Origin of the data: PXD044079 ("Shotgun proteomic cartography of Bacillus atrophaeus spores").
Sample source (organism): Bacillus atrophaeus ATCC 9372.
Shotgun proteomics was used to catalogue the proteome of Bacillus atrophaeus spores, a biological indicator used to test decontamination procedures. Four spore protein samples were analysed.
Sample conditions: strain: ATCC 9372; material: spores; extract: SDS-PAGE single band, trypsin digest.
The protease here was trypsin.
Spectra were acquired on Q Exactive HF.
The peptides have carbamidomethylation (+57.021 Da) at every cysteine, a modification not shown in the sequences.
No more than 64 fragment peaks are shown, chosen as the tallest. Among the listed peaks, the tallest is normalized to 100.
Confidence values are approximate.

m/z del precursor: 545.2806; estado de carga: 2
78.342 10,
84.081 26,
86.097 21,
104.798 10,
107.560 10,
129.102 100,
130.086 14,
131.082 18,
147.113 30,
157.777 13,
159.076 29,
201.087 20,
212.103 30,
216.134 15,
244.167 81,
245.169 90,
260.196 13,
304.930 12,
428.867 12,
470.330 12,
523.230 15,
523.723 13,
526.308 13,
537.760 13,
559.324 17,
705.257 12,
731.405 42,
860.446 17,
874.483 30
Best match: ASAETANGQIK - 99%
PTMs: none; Chemical formula: C44H76N14O18; Error: +0.4 ppm; Matched intensity: 48%; Cleavages seen: 6 of 10; Source protein: DUF4097 domain-containing protein (BATR1942_15440, A0ABM5M1I2); Position in protein: 225-235; Taxon: Bacillus atrophaeus; Neutral mass: 1088.547 Da; Residues whose order the peaks leave open: A1-S2, T5-A6, N7-Q9
Marked peaks: 129.102 y1-H2O+ | 731.405 y7+ | 147.113 y1+ | 212.103 b3-H2O+ | 159.076 b2+ | 84.081 immonium K-NH3 | 86.097 immonium L/I | 131.082 a2+ | 559.324 y5+ | 860.446 y8+ | 130.086 y1-NH3+ | 260.196 y2+